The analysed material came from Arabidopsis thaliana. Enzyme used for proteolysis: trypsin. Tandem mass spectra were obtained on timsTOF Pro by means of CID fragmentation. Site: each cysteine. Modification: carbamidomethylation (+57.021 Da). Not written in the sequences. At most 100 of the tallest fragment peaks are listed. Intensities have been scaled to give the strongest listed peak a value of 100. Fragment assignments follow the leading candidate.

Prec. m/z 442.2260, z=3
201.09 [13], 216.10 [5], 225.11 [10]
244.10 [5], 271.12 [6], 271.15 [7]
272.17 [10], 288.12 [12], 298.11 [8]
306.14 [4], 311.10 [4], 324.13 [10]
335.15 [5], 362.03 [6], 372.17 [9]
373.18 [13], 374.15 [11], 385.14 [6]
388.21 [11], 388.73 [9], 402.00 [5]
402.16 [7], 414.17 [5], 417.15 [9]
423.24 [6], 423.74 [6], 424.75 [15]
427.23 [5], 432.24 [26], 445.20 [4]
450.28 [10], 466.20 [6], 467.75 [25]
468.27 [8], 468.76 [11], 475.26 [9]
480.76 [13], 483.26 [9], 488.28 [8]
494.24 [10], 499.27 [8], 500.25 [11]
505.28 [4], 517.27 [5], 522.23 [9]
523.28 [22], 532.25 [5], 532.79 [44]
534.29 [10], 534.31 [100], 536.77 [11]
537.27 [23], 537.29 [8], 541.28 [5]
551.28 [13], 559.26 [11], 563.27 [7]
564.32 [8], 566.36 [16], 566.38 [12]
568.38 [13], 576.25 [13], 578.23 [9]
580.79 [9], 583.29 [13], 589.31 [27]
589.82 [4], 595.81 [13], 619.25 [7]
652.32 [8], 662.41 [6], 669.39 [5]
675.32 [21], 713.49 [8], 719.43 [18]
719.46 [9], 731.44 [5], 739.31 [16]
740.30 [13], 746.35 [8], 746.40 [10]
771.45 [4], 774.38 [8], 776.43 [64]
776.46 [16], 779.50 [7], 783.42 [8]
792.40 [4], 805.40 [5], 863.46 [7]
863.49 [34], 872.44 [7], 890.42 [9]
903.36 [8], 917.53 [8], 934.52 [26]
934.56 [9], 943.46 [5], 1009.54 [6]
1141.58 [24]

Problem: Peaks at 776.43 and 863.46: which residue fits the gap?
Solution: With a residue mass of 87.03, serine (S) matches the gap of 87.03.

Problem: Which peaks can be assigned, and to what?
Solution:
ion	m/z
y4	534.31
y7	776.43
y11^2	589.31
y9	934.52
y8^2	432.24
y9^2	467.75
y10-18^2	523.28
y6	719.43
internal EAS	288.12
y2	272.17
y11-17^2	580.79
y7^2	388.73
y8	863.46
y8-18^2	423.24
y5	662.41
internal ASG	216.10
y4-17	517.27

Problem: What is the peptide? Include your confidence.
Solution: FNEASGGKYVPR, almost certain

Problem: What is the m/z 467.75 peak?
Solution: For m/z 467.75, the assignment is y9^2: the last 9 residues (ASGGKYVPR), charge 2+.

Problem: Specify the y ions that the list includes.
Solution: y2, y4, y5, y6, y7, y8, y9 and y11.